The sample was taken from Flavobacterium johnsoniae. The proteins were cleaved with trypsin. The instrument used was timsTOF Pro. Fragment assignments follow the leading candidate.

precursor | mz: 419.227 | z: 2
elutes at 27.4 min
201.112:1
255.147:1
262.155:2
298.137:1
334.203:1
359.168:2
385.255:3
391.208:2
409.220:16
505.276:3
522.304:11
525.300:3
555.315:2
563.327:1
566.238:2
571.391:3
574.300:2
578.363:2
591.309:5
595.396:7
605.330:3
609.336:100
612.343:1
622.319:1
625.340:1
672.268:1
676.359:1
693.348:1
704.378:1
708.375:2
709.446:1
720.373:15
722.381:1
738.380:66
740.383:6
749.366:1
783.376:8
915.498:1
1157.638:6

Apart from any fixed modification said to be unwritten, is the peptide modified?
No, there is none to report.

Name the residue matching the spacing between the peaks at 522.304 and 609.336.
Delta = 87.032; match: serine (S) (residue mass 87.032).

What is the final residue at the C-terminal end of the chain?
R, that is, arginine.

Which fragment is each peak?
| m/z | ion |
|---|---|
| 409.220 | y3 |
| 522.304 | y4 |
| 609.336 | y5 |
| 738.380 | y6 |
| 391.208 | y3-18 |
| 505.276 | y4-17 |
| 720.373 | y6-18 |
| 298.137 | b3-18 |

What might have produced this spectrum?
VESLFSR
Estimated confidence: 99%

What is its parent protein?
TonB-linked outer membrane protein, SusC/RagA family (SAMN05444388_101374, A0A1M5GE35), residues 589 to 595.